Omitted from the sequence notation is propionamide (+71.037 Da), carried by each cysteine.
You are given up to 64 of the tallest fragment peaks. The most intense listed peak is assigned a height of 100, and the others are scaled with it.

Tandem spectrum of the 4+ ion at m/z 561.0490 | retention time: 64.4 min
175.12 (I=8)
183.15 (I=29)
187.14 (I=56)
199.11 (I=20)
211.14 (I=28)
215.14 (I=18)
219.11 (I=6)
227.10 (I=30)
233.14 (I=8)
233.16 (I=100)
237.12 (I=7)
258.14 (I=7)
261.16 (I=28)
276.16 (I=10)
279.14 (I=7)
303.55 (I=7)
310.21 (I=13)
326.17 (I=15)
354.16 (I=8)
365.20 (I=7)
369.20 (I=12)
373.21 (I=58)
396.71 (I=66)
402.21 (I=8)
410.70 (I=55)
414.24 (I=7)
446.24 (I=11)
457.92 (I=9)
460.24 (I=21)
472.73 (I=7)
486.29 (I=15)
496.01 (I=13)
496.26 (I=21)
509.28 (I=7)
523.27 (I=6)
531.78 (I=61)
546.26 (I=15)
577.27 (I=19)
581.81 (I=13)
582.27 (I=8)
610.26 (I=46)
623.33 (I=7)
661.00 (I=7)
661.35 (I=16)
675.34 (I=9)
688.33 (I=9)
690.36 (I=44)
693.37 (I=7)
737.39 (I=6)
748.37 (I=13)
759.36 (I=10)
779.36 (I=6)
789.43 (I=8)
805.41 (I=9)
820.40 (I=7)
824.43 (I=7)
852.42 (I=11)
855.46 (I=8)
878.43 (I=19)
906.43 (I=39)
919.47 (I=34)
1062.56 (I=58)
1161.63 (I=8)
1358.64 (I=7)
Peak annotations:
233.16 a2
531.78 y9++
373.21 y3
1062.56 y9
610.26 int(PEVM[Oxidation]H)
690.36 int(PIDNHI)
261.16 b2
496.26 y17++++ isotope
577.27 int(PIDNH)
878.43 b15++
486.29 y4
326.17 int(PEV)
496.01 y17++++
310.21 int(PLV)
369.20 y6++
852.42 y7
276.16 y2
457.92 y12+++
1161.63 y10
661.00 y17+++
258.14 y2-H2O
523.27 y9-NH3++
737.39 y6
Matches:
#1 IFPEVM[Oxidation]HPLVPIDNHIPEK (prob. 99%)
Formula: C104H161N25O28S; Calculated monoisotopic mass: 2240.1664 Da; Error: +0.2 ppm; Matched intensity: 47%; Species: Bos taurus; Measured neutral mass: 2240.167 Da; Residues whose order the peaks leave open: I1-F2, P3-H7, P8-L9, P11-I12, N14-H15, E18-K19

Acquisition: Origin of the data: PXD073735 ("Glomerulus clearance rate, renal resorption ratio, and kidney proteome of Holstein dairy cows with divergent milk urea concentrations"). The sample derives from Bos taurus. Experimental condition: strain: German Holstein; material: kidney cortex and medulla; medium: total mixed ration, 15% crude protein. enzyme=trypsin. Acquisition instrument: Q Exactive HF.